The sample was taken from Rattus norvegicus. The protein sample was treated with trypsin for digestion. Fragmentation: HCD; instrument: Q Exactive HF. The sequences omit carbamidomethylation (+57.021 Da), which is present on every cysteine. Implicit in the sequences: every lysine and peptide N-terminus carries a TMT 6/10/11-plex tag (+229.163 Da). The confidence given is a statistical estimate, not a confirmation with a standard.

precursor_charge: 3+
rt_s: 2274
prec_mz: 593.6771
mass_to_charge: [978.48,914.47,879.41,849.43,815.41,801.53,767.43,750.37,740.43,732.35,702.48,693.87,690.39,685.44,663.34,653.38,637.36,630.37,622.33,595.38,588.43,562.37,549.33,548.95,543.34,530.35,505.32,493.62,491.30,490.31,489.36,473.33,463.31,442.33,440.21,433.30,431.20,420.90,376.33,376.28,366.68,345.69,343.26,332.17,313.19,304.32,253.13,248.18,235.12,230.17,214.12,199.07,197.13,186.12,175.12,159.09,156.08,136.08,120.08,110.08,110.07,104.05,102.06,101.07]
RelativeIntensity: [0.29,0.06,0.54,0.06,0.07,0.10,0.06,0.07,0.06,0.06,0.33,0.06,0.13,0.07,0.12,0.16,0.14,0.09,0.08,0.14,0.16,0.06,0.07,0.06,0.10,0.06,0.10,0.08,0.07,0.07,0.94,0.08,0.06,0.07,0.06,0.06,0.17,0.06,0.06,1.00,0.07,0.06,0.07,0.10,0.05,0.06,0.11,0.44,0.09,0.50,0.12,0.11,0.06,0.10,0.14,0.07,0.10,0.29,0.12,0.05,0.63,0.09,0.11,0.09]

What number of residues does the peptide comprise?
12 residues long.

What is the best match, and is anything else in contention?
#1 TM[+15.9949]QGSEVVNVLK - 0.99

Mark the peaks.
y1 376.28; y2 489.36; b6 879.41; tag ion 230.17; y4 702.48; b7 978.48; y3 588.43; b4 663.34; immonium E 102.06; y5 801.53; immonium Q 101.07; immonium M 104.05; b6-CH4SO 815.41; y4-NH3 685.44; b5 750.37; b5-H2O 732.35; int. VVN 313.19